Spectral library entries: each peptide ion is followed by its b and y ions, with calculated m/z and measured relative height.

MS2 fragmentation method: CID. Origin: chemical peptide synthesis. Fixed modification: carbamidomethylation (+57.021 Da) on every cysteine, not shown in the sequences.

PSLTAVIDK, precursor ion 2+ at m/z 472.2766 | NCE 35
147.113|70[y1] 185.092|290[b2] 262.140|170[y2] 298.176|150[b3] 375.224|220[y3]
380.234|20[y7(2+)] 399.224|100[b4] 545.329|300[y5] 569.329|180[b6] 646.377|749[y6]
682.413|60[b7] 759.461|999[y7] 797.440|160[b8] 846.493|779[y8]

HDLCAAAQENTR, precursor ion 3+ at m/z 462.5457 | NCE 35
175.119|20[y1] 260.130|20[y4(2+)] 263.608|20[b4(2+)] 276.167|40[y2] 299.126|140[b5(2+)]
324.159|210[y5(2+)] 334.645|589[b6(2+)] 359.678|270[y6(2+)] 366.177|10[b3] 370.163|999[b7(2+)]
390.210|260[y3] 395.196|120[y7(2+)] 430.715|30[y8(2+)] 434.193|160[b8(2+)] 498.714|370[b9(2+)]
519.252|470[y4] 526.208|60[b4] 555.735|40[b10(2+)] 597.245|310[b5] 606.259|80[b11(2+)]
647.311|480[y5] 668.282|539[b6] 718.348|230[y6] 739.319|170[b7] 789.385|30[y7]
867.378|20[b8]

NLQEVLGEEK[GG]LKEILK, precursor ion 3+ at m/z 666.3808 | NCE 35
228.134|80[b2] 260.197|20[y2] 356.193|80[b3] 372.255|10[y6(2+)] 373.281|20[y3]
485.235|70[b4] 493.324|30[y7(2+)] 502.324|20[y4] 557.845|40[y8(2+)] 584.304|290[b5]
622.366|100[y9(2+)] 630.419|50[y5] 650.877|490[y10(2+)] 697.388|30[b6] 707.419|360[y11(2+)]
743.503|10[y6] 748.409|10[b12(2+)] 754.409|10[b7] 756.953|330[y12(2+)] 812.931|70[b13(2+)]
821.475|889[y13(2+)] 869.473|30[b14(2+)] 883.452|10[b8] 885.504|999[y14(2+)] 926.015|90[b15(2+)]
942.046|40[y15(2+)]

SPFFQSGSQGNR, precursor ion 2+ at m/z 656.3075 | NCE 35
289.162|20[y2] 332.160|290[b3] 346.183|170[y3] 417.197|50[y8(2+)] 474.242|110[y4]
479.229|220[b4] 490.731|30[y9(2+)] 561.274|160[y5] 564.265|300[y10(2+)] 607.287|320[b5]
612.791|240[y11(2+)] 618.295|509[y6] 694.320|130[b6] 705.327|999[y7] 751.341|20[b7]
833.386|849[y8] 838.373|30[b8] 966.432|80[b9] 980.454|599[y9] 1023.453|20[b10]
1127.523|220[y10] 1137.496|50[b11]

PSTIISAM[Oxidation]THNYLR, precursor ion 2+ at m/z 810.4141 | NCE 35
286.140|43[b3] 288.203|43[y2] 399.224|195[b4] 451.266|109[y3] 475.729|22[y7(2+)]
512.308|195[b5] 528.263|65[b10(2+)] 554.764|109[y9(2+)] 565.309|348[y4] 585.285|43[b11(2+)]
599.340|109[b6] 611.306|130[y10(2+)] 666.816|87[b12(2+)] 667.848|109[y11(2+)] 670.377|65[b7]
702.368|261[y5] 718.372|282[y12(2+)] 723.358|109[b13(2+)] 761.888|130[y13(2+)] 803.416|217[y6]
918.460|22[b9] 950.451|195[y7] 1021.488|304[y8] 1055.519|152[b10] 1108.520|999[y9]
1169.562|130[b11] 1221.604|434[y10] 1332.625|43[b12] 1334.688|22[y11] 1445.709|130[b13]

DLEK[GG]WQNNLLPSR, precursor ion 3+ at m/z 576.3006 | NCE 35
175.119|20[y1] 180.106|10[y3(2+)] 229.118|160[b2] 236.648|20[y4(2+)] 262.151|20[y2]
350.211|20[y6(2+)] 358.161|120[b3] 359.204|999[y3] 393.693|20[b5(2+)] 407.233|120[y7(2+)]
457.722|60[b6(2+)] 471.262|170[y8(2+)] 472.288|979[y4] 514.743|80[b7(2+)] 564.301|380[y9(2+)]
585.372|240[y5] 600.299|180[b4] 628.307|949[b9(2+)] 684.849|639[b10(2+)] 699.415|140[y6]
733.375|20[b11(2+)] 749.892|529[y11(2+)] 776.891|10[b12(2+)] 786.378|110[b5] 806.434|30[y12(2+)]
813.458|70[y7] 914.437|90[b6] 941.516|30[y8] 1028.480|30[b7] 1142.522|10[b8]

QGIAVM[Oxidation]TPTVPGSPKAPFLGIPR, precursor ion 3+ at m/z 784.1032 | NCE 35
272.172|10[y2] 299.171|60[b3] 351.719|20[y6(2+)] 370.208|20[b4] 442.277|20[y4]
469.277|30[b5] 499.811|10[y9(2+)] 548.337|40[y10(2+)] 555.361|10[y5] 591.853|20[y11(2+)]
616.312|30[b6] 620.364|30[y12(2+)] 668.890|759[y13(2+)] 702.430|30[y6] 717.360|50[b7]
718.425|80[y14(2+)] 740.895|40[b15(2+)] 768.948|50[y15(2+)] 776.414|10[b16(2+)] 799.482|100[y7]
817.475|539[y16(2+)] 824.940|10[b17(2+)] 867.999|509[y17(2+)] 870.520|60[y8] 898.474|20[b18(2+)]
915.460|20[b9] 941.516|999[y18(2+)] 955.016|20[b19(2+)] 983.527|30[b20(2+)] 991.051|360[y19(2+)]
998.615|30[y9] 1014.529|70[b10] 1026.569|579[y20(2+)] 1083.111|70[y21(2+)] 1088.595|20[b22(2+)]
1095.667|40[y10] 1111.582|10[b11] 1168.603|10[b12] 1239.721|20[y12] 1336.774|60[y13]

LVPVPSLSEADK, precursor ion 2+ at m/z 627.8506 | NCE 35
213.160|30[b2] 409.281|20[b4] 423.714|10[y8(2+)] 521.774|999[y10(2+)] 846.420|110[y8]
1042.542|220[y10]

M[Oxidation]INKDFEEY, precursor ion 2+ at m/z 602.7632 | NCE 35
182.081|120[y1] 261.127|40[b2] 311.124|80[y2] 375.170|20[b3] 440.166|30[y3]
447.705|140[b7(2+)] 503.265|170[b4] 512.226|999[b8(2+)] 587.235|20[y4] 618.292|40[b5]
702.262|20[y5] 765.360|120[b6] 830.357|30[y6] 894.403|430[b7] 944.400|80[y7]
1023.445|509[b8]

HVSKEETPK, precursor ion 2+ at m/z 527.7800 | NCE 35
226.634|10[b4(2+)] 237.135|450[b2] 237.632|50[y4(2+)] 244.166|140[y2] 324.167|30[b3]
345.213|110[y3] 355.677|10[b6(2+)] 366.200|20[y6(2+)] 406.201|30[b7(2+)] 409.716|20[y7(2+)]
452.262|20[b4] 454.727|50[b8(2+)] 459.251|150[y8(2+)] 474.256|110[y4] 581.304|30[b5]
603.298|60[y5] 710.347|100[b6] 731.393|70[y6] 811.394|160[b7] 818.425|999[y7]
908.447|40[b8] 917.494|130[y8]

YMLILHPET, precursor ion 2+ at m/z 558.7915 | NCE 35
295.111|410[b2] 346.161|150[y3] 408.195|230[b3] 411.740|20[y7(2+)] 477.260|30[y8(2+)]
483.220|150[y4] 499.262|70[b8(2+)] 521.279|180[b4] 596.304|400[y5] 634.363|80[b5]
709.388|360[y6] 771.422|140[b6] 822.472|999[y7] 953.512|30[y8] 997.518|30[b8]

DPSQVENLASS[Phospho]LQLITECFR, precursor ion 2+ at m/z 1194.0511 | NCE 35
428.178|20[b4] 482.218|120[y3] 527.246|50[b5] 611.261|120[y4] 656.289|60[b6]
673.812|20[y10(2+)] 712.308|999[y5] 717.328|10[y11(2+)] 752.847|20[y12(2+)] 770.332|50[b7]
809.389|20[y13(2+)] 825.392|390[y6] 866.410|60[y14(2+)] 883.416|180[b8] 930.932|20[y15(2+)]
938.476|470[y7] 954.453|290[b9] 980.466|20[y16(2+)] 1041.485|60[b10] 1044.495|50[y17(2+)]
1066.535|250[y8] 1088.011|20[y18(2+)] 1136.538|619[y19(2+)] 1179.619|70[y9] 1346.617|90[y10]
1433.649|130[y11] 1449.626|80[b13] 1504.687|190[y12] 1562.710|120[b14] 1617.771|50[y13]
1675.794|250[b15] 1731.814|50[y14] 1776.842|20[b16] 1860.856|20[y15] 1905.884|30[b17]

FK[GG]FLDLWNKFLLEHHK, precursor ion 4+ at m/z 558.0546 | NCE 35
275.640|20[y4(2+)] 284.172|20[y2] 332.182|10[y5(2+)] 383.200|10[b5(2+)] 388.724|20[y6(2+)]
390.214|40[b2] 421.231|30[y3] 439.742|20[b6(2+)] 451.247|40[y10(3+)] 462.259|10[y7(2+)]
485.259|10[b10(3+)] 488.942|350[y11(3+)] 522.954|10[b11(3+)] 526.306|30[y8(2+)] 527.284|30[y12(3+)]
532.782|80[b7(2+)] 537.282|110[b3] 550.273|20[y4] 583.327|70[y9(2+)] 589.803|10[b8(2+)]
603.663|10[b13(3+)] 614.002|40[y14(3+)] 649.349|20[b14(3+)] 650.366|30[b4] 653.851|20[b9(2+)]
663.357|60[y5] 676.367|100[y10(2+)] 695.035|50[b15(3+)] 727.385|999[b10(2+)] 732.909|40[y11(2+)]
765.393|160[b5] 776.441|10[y6] 783.927|50[b11(2+)] 790.423|30[y12(2+)] 840.469|20[b12(2+)]
878.477|50[b6] 904.990|20[b13(2+)] 920.499|10[y14(2+)] 923.510|10[y7] 973.520|10[b14(2+)]